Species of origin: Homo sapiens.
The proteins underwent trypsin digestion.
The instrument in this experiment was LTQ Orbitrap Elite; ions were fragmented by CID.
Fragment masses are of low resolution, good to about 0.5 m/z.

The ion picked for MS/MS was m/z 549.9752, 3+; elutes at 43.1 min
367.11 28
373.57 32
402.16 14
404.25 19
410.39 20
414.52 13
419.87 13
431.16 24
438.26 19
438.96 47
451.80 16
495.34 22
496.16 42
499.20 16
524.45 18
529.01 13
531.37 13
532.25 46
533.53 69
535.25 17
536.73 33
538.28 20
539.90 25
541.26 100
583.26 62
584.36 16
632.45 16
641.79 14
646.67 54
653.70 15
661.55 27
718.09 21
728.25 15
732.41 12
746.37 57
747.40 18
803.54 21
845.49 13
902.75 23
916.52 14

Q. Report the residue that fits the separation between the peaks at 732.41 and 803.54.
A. Taking the difference yields 71.13, in agreement with alanine (A), residue mass 71.04.

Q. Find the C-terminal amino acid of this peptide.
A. R (arginine).

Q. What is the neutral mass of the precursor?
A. The value is 1646.904 Da, the product of (m/z − 1.00728) and 3.

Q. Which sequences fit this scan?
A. K(+6.02)LGVQTVAVYSEADR(+6.02) (0.99)

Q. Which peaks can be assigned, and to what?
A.
b10++	533.53
y5	583.26
y6	746.37
b5	532.25
y4	496.16
y6++	373.57
y3	367.11
b9	902.75
b8	803.54
b4	404.25
b10-H2O++	524.45
y6 M+1	747.40
y5 M+1	584.36
b12-H2O++	632.45
b9++	451.80
y6-H2O	728.25
b12++	641.79
b8++	402.16
y8	916.52
y7	845.49
b7	732.41